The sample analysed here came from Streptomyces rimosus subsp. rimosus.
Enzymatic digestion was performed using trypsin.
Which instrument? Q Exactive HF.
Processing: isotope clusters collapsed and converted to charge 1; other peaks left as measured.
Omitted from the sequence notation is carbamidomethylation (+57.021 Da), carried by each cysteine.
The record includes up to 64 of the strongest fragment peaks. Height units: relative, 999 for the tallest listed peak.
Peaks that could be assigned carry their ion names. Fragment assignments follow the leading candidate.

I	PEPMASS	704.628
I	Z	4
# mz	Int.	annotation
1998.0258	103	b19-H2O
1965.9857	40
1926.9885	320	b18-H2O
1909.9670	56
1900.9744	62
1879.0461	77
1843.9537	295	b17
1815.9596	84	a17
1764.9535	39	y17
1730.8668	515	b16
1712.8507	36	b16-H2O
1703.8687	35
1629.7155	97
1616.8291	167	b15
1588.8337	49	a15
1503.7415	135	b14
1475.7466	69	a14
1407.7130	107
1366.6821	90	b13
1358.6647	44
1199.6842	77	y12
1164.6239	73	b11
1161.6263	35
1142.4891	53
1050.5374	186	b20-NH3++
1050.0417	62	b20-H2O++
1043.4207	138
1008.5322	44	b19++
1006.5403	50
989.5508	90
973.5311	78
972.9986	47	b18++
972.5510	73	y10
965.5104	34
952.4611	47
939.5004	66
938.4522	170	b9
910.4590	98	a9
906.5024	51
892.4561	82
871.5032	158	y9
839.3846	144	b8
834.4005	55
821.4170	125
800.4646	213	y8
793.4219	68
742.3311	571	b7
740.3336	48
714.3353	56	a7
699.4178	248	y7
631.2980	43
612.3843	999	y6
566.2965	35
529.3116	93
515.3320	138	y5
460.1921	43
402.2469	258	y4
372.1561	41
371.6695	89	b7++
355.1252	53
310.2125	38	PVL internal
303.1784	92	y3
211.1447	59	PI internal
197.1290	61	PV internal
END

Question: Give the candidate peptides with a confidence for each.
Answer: DGMRPGQPVLISDHLNLTATSPIVGAR (confidence 0.99)